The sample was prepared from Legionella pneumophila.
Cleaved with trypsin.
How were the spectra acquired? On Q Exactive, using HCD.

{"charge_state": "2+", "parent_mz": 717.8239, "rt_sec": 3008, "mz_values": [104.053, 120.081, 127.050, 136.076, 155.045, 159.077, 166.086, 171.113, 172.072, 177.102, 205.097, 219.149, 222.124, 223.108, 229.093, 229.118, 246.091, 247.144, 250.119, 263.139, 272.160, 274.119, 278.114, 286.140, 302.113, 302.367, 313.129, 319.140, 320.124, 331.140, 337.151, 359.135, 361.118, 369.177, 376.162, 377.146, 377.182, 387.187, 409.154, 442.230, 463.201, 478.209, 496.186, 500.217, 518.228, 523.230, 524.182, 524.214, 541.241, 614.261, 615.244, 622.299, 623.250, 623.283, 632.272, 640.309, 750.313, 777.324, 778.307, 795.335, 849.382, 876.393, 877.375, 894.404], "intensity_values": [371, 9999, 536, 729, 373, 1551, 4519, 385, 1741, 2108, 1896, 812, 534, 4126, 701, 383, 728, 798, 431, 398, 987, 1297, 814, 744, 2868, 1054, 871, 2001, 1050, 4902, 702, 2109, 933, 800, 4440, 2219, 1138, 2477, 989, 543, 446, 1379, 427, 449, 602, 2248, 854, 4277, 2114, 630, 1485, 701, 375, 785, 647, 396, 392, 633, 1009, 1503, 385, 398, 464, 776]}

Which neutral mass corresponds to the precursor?
(m/z − 1.00728) × 2 = 1433.633 Da.

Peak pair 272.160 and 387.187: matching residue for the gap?
A difference of 115.027 is observed; it matches aspartate (D), residue mass 115.027.

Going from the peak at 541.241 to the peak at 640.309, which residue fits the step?
A gap of 99.068 fits valine (V), residue mass 99.068.

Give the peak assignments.
166.086 [y1 +F], 223.108 [y2 +G], 337.151 [y3 +N], 541.241 [y5 +FG], 640.309 [y6 +V], 159.077 [b2 +TG], 272.160 [b3 +L], 387.187 [b4 +D], 518.228 [b5 +M], 632.272 [b6 +N], 795.335 [b7 +Y], 894.404 [b8 +V], 205.097 [y2-H2O], 319.140 [y3-H2O], 320.124 [y3-NH3], 376.162 [y4-H2O], 377.146 [y4-NH3], 524.214 [y5-NH3], 623.283 [y6-NH3], 369.177 [b4-H2O], 500.217 [b5-H2O], 614.261 [b6-H2O], 615.244 [b6-NH3], 777.324 [b7-H2O], 778.307 [b7-NH3], 876.393 [b8-H2O], 877.375 [b8-NH3], 171.113 [internal GL], 172.072 [internal GN], 219.149 [internal VF-CO], 229.093 [internal GNG], 229.118 [internal LD], 246.091 [internal MN], 247.144 [internal VF], 250.119 [internal NY-CO], 263.139 [internal YV], 278.114 [internal NY], 286.140 [internal GLD], 361.118 [internal DMN], 377.182 [internal NYV], 409.154 [internal MNY], 524.182 [internal DMNY], 104.053 [imm. M], 120.081 [imm. F], 136.076 [imm. Y]

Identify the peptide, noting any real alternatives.
TGLDMNYVFGNGF, probability 0.99

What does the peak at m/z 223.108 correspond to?
The peak at m/z 223.108 comes from y2, that is, the last 2 residues (GF), charge 1+.

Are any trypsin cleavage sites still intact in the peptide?
None were missed.